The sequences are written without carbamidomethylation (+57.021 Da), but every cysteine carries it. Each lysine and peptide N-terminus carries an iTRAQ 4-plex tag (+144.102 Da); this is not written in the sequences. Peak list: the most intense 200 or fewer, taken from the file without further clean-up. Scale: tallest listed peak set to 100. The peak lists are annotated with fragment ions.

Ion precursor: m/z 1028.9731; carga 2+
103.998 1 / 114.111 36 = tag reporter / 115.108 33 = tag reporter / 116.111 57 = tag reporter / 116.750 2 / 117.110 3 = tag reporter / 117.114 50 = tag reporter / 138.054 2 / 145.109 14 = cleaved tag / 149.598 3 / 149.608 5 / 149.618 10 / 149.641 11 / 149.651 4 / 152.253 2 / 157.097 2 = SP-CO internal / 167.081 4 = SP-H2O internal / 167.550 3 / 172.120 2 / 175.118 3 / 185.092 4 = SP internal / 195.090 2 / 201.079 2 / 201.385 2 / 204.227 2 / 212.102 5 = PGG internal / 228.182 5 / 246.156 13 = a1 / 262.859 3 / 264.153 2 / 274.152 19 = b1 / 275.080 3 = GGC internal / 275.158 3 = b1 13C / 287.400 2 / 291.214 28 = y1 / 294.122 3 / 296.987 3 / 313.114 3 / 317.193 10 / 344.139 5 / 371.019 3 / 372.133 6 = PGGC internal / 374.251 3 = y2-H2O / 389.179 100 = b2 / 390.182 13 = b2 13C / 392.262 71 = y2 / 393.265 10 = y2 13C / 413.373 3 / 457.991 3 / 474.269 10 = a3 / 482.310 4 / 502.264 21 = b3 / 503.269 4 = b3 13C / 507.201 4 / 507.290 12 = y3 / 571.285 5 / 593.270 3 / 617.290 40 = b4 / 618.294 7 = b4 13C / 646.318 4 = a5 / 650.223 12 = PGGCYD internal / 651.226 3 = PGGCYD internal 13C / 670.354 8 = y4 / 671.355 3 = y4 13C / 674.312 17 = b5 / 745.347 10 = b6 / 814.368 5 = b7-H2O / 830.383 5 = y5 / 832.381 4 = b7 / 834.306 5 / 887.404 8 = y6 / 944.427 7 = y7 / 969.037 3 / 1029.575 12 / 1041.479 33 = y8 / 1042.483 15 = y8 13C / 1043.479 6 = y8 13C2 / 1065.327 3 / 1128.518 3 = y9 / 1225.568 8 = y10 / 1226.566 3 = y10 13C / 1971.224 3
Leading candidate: EDLN(+0.98)GASPSPGGCYDTK
P(correct): 99%
Modifications: deamidation on N4 | Precursor error: +0.9 ppm | Intensity explained: 83% | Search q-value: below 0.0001 | Species: Mus musculus | Precursor neutral mass: 2055.932 Da

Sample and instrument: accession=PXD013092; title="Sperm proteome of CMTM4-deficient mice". Organism of origin: Mus musculus. Sample details: material: sperm; itraq mix: Cmtm4 knockout and wild type. Peptides were generated by digestion with trypsin. Spectrometer: Q Exactive.